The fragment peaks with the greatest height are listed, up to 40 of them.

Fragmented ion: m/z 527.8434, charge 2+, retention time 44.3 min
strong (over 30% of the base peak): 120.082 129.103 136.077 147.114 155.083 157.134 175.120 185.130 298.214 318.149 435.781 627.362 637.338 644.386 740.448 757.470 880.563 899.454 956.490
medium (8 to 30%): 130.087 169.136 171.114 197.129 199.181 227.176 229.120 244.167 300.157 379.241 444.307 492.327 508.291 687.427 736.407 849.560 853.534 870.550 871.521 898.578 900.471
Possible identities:
* ALLLAELRR | firm
Monoisotopic mass: 1053.6659 Da
Precursor error: +6.0 ppm
Explained intensity: 55%
Bonds covered: 6 of 8
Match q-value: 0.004
Peak labels: 157.134 -> a2; 175.120 -> y1; 185.130 -> b2; 199.181 -> int(LL-CO); 227.176 -> int(LL); 298.214 -> b3; 379.241 -> y6²⁺; 435.781 -> y7²⁺; 444.307 -> y3; 492.327 -> y8²⁺; 627.362 -> y5-NH3; 644.386 -> y5; 740.448 -> y6-NH3; 757.470 -> y6; 853.534 -> y7-NH3; 870.550 -> y7; 880.563 -> b8

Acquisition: Sample conditions: run type: standard; material: synthetic tryptic peptide pool. Mass spectrometer: Orbitrap Fusion ETD. Fragmentation method: HCD. These are synthetic peptides, not a digest.